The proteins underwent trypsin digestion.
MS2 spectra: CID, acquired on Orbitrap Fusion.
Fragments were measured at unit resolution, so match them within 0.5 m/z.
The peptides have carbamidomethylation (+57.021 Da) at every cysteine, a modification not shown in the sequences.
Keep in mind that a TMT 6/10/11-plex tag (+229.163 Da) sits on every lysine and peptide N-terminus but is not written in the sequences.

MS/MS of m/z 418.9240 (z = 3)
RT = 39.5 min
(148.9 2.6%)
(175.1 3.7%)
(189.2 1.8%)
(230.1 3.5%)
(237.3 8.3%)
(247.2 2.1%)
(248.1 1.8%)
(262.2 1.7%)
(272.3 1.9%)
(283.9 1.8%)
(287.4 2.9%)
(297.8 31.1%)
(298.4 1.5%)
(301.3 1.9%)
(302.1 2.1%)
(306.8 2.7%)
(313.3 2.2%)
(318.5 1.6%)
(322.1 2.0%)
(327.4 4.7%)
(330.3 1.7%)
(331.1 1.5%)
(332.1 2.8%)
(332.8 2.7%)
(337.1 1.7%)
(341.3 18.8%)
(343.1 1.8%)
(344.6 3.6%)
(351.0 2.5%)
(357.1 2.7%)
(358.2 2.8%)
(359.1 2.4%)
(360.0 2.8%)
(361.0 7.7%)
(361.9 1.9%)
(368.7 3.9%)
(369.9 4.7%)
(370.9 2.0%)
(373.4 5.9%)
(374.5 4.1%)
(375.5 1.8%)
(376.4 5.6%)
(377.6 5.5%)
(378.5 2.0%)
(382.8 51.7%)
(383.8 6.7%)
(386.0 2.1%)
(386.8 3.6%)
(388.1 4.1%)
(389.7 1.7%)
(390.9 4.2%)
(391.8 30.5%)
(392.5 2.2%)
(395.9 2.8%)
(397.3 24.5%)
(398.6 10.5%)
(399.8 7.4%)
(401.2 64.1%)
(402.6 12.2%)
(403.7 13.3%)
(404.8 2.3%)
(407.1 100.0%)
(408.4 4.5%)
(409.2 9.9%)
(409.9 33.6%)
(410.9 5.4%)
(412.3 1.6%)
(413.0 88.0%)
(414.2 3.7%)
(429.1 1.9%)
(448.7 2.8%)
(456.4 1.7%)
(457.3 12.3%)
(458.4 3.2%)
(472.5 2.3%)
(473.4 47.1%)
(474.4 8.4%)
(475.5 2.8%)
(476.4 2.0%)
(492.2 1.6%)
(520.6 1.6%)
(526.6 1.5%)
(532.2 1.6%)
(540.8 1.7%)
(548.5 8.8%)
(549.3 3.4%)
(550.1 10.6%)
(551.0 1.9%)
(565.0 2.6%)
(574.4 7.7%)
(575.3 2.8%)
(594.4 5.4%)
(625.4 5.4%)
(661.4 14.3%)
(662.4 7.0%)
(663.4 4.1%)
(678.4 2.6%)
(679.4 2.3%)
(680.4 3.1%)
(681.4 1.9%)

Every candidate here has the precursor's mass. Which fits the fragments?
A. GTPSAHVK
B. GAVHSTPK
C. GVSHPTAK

Best fit: B

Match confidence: firm
Fragment annotation: 376.4 is y1 +K; 473.4 is y2 +P; 237.3 is y2++; 574.4 is y3 +T; 661.4 is y4 +S; 457.3 is b3 +GAV; 594.4 is b4 +H; 297.8 is b4++; 341.3 is b5++ +S; 391.8 is b6++ +T; 382.8 is b6-H2O++; 413.0 is precursor-H2O+++; 458.4 is b3 iso1; 474.4 is y2 iso1; 575.3 is y3 iso1; 662.4 is y4 iso1